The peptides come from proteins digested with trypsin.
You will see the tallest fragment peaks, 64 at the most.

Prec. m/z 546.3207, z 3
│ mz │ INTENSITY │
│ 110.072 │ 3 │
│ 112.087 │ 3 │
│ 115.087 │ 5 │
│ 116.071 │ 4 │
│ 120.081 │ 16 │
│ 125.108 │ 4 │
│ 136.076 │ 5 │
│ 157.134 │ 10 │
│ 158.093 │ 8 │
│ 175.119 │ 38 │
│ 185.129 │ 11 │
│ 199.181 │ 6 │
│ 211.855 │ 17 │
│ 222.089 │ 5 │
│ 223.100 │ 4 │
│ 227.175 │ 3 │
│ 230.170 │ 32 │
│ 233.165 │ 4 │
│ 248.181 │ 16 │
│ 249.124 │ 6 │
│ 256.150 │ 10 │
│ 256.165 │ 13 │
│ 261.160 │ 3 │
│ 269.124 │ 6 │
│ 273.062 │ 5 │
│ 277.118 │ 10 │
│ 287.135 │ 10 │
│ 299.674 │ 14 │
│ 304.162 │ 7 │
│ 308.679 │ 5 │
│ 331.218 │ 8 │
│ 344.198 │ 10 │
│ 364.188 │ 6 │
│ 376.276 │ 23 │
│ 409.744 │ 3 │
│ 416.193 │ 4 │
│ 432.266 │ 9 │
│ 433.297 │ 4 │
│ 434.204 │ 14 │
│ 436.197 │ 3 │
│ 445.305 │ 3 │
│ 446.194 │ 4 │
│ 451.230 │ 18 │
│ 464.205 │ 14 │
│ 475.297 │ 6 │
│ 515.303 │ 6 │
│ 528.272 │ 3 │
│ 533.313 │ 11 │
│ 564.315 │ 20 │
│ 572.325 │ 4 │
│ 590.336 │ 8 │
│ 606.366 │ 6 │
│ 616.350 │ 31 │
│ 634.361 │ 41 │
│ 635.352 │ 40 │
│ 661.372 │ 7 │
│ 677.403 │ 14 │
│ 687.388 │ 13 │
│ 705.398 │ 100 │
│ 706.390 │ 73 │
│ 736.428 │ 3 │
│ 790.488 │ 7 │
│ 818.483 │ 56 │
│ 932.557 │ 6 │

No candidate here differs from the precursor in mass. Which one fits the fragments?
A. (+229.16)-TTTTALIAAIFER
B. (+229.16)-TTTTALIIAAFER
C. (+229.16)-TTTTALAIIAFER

Selected: A, (+229.16)-TTTTALIAAIFER. Matched ions (b and y): 13 for A, 11 for B and 11 for C.

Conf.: confident, 99%
Peak assignments:
112.087	R-NH3 immonium
120.081	F immonium
157.134	internal AL-CO
158.093	y(1)-NH3+
175.119	y(1)+
185.129	internal AL
199.181	internal LI-CO
227.175	internal LI
230.170	cleaved tag
233.165	internal IF-CO
249.124	internal FE-CO
256.165	internal IAA
261.160	internal IF
277.118	internal FE
287.135	y(2)-NH3+
304.162	y(2)+
331.218	b(1)+
432.266	b(2)+
434.204	y(3)-NH3+
451.230	y(3)+
515.303	b(3)-H2O+
533.313	b(3)+
564.315	y(4)+
606.366	a(4)+
616.350	b(4)-H2O+
634.361	b(4)+
635.352	y(5)+
677.403	a(5)+
687.388	b(5)-H2O+
705.398	b(5)+
706.390	y(6)+
790.488	a(6)+
818.483	b(6)+
932.557	y(8)+